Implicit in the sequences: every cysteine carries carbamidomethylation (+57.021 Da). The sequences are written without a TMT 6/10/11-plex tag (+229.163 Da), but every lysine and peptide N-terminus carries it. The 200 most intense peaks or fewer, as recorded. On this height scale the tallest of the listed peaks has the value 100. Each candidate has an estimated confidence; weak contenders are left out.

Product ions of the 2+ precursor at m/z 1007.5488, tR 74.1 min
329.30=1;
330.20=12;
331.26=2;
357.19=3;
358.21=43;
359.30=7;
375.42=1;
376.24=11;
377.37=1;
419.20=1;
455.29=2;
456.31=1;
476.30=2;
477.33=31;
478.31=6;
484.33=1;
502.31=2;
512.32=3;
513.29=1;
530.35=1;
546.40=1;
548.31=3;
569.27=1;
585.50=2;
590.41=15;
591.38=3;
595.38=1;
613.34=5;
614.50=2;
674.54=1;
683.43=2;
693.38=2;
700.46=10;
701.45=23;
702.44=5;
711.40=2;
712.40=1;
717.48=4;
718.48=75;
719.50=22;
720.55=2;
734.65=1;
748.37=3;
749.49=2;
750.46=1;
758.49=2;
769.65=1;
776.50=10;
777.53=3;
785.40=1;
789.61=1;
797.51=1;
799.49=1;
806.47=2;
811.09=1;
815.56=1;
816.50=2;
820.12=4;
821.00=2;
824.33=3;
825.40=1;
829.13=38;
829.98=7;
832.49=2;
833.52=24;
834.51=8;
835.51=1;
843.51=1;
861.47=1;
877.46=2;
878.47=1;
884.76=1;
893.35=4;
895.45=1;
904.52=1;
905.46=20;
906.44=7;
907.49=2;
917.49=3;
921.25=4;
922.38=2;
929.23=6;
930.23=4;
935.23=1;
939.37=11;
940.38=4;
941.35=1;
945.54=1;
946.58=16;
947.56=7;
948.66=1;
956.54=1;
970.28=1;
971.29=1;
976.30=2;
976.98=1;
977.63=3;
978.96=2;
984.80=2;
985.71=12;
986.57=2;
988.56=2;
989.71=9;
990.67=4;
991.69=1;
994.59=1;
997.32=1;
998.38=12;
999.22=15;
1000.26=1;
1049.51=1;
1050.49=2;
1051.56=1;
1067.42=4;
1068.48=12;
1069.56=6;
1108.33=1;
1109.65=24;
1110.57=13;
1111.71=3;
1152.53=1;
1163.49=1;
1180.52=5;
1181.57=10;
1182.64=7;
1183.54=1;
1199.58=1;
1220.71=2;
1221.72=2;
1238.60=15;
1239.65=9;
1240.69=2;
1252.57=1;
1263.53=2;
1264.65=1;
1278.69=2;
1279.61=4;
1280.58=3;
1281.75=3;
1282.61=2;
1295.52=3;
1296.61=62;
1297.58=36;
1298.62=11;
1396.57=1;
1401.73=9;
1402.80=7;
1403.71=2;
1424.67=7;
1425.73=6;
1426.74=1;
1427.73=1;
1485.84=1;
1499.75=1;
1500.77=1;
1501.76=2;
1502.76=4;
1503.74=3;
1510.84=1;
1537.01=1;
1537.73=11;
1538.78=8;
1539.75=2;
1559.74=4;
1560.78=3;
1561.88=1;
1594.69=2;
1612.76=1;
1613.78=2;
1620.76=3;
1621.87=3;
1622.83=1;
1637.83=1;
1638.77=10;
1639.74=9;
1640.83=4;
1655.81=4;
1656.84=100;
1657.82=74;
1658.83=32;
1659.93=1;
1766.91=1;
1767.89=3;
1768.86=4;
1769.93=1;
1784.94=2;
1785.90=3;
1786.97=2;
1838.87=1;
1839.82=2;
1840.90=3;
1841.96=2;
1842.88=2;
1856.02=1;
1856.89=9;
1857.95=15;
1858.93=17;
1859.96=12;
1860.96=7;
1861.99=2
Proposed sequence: QPGTYEYLDQITK [0.99]
Error: +0.3 ppm; Share of listed intensity explained: 69%; Bonds covered: 12 of 12; Residues the ladder does not order: none
Fragment matches: y1 (376.24), y2 (477.33), y3 (590.41), y4 (718.48), y5 (833.52), y6 (946.58), y7 (1109.65), y8 (1238.60), y9 (1401.73), y10 (1502.76), y11 (1559.74), y12 (1656.84), y12^2 (829.13), b1 (358.21), b3 (512.32), b4 (613.34), b5 (776.50), b6 (905.46), b7 (1068.48), b8 (1181.57), b9 (1296.61), b10 (1424.67), b11 (1537.73), b12 (1638.77), y4-18 (700.46), y8-18 (1220.71), b5-18 (758.49), b7-18 (1050.49), b9-18 (1278.69), b9-17 (1279.61), b12-18 (1620.76), b12-17 (1621.87), a1 (330.20), a5 (748.37), y4-17 or y9^2 (701.45), precursor-18^2 (998.38), y1 iso1 (377.37), y2 iso1 (478.31), b3 iso1 (513.29), y3 iso1 (591.38), b4 iso1 (614.50), y4 iso1 (719.50), b5 iso1 (777.53), y5 iso1 (834.51), b6 iso1 (906.44), y6 iso1 (947.56), b7 iso1 (1069.56), y7 iso1 (1110.57), b8 iso1 (1182.64), y8-18 iso1 (1221.72), y8 iso1 (1239.65), b9-17 iso1 (1280.58), b9 iso1 (1297.58), y9 iso1 (1402.80), b10 iso1 (1425.73), y10 iso1 (1503.74), b11 iso1 (1538.78), y11 iso1 (1560.78), b12-17 iso1 (1622.83), b12 iso1 (1639.74), y12 iso1 (1657.82)

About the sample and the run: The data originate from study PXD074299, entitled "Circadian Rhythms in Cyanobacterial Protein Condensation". Biological source: Synechococcus elongatus PCC 7942 = FACHB-805. Digested with trypsin. How were the spectra acquired? On Orbitrap Fusion Lumos, using CID. Fragment masses are of low resolution, good to about 0.5 m/z.